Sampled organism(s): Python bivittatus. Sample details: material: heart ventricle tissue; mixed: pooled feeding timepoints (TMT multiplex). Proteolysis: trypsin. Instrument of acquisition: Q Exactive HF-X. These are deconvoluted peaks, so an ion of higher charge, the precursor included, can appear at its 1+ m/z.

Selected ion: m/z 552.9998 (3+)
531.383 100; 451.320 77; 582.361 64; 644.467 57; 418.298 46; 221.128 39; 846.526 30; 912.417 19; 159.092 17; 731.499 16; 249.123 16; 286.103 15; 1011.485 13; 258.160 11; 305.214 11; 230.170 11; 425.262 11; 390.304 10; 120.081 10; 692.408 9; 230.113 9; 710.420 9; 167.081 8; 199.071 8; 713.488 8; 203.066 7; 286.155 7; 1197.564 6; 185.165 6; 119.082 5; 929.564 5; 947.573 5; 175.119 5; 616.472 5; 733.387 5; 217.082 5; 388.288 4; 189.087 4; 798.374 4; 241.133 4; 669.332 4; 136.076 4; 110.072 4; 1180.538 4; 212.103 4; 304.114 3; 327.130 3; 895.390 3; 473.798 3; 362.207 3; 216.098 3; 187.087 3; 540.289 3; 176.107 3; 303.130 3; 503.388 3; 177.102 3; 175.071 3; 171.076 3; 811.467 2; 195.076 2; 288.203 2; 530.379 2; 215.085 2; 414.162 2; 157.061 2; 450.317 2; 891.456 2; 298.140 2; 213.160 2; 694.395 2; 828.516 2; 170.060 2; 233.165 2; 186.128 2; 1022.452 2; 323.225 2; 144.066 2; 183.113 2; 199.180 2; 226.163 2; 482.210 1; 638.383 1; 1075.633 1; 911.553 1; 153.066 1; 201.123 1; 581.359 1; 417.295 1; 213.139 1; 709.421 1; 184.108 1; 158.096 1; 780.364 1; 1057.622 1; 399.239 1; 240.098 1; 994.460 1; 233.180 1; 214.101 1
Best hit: [TMTpro]-ILISDTQMK[TMTpro]
Confidence in the match: 99%
Modifications: a TMTpro tag on the N-terminus and a TMTpro tag on K9
Molecular formula: C61[13C]14H131N13[15N]4O21S
Theoretical neutral mass: 1655.9777 Da
Precursor error: -0.1 ppm
Backbone bonds with an ion: 8 of 8
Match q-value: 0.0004
Protein: Titin (TTN, A0A9F5I8Y1)
Protein positions: 24932-24940
Measured neutral mass: 1655.978 Da
Order not shown by the fragments: none
Peak annotations: 175.071 = internal-SD-CO; 183.113 = internal-IS-H2O; 189.087 = internal-DT-CO; 199.071 = internal-DT-H2O; 201.123 = internal-IS; 203.066 = internal-SD; 212.103 = internal-TQ-H2O; 217.082 = internal-DT; 226.163 = y1++; 230.113 = internal-TQ; 286.103 = internal-SDT-H2O; 304.114 = internal-SDT; 305.214 = whole tag; 390.304 = a1; 418.298 = b1; 451.320 = y1; 503.388 = a2; 531.383 = b2; 582.361 = y2; 616.472 = a3; 644.467 = b3; 692.408 = y3-H2O; 710.420 = y3; 713.488 = b4-H2O; 731.499 = b4; 811.467 = y4; 828.516 = b5-H2O; 846.526 = b5; 929.564 = b6-H2O; 947.573 = b6; 1057.622 = b7-H2O; 1075.633 = b7